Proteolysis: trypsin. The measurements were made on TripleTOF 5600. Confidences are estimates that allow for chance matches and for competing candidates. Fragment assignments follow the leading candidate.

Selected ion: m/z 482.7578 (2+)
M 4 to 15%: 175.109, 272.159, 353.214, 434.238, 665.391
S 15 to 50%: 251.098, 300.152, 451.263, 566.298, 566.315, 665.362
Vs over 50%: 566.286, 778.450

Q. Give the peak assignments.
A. {"451.263": "y3 +YLR", "566.298": "y4 +D", "665.362": "y5 +V", "778.450": "y6 +L", "300.152": "b3 +ADL", "434.238": "y3-NH3", "272.159": "a3"}

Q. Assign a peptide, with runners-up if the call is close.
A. ADLVDYLR
Estimated confidence: 99%

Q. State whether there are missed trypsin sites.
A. It has none.

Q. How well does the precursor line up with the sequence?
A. Calc. m/z 482.7585, error -1.6 ppm.

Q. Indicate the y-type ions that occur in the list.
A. y3, y4, y5 and y6.

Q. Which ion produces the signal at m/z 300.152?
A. What appears at m/z 300.152 is b3, namely the first 3 residues (ADL), charge 1+.